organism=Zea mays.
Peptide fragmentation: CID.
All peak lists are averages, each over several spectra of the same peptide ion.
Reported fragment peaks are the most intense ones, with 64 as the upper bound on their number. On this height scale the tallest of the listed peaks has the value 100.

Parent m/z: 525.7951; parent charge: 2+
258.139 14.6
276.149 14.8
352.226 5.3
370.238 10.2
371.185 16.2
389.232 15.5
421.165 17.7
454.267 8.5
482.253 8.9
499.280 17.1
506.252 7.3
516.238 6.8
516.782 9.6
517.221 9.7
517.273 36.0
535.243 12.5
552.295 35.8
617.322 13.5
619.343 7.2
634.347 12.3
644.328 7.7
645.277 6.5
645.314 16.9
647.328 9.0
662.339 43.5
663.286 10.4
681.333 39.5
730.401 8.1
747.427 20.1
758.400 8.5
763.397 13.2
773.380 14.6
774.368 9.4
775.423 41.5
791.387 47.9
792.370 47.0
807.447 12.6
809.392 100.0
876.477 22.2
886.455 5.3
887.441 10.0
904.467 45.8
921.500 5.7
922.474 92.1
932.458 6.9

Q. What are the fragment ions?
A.
809.392 → y6
922.474 → y7
791.387 → y6-H2O
792.370 → y6-NH3
904.467 → b7
662.339 → b5
775.423 → b6
681.333 → y5
517.273 → parent-NH3++
552.295 → y4
876.477 → a7
747.427 → a6
421.165 → QEY internal
499.280 → b4
645.314 → b5-NH3
371.185 → LQE internal
389.232 → y3
276.149 → y2
258.139 → y2-H2O
634.347 → a5
370.238 → b3
887.441 → b7-NH3
516.782 → parent-H2O++
482.253 → b4-NH3
758.400 → b6-NH3
644.328 → b5-H2O
352.226 → b3-H2O
886.455 → b7-H2O

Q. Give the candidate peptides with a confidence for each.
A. KLQEYLEK
Estimated confidence: firm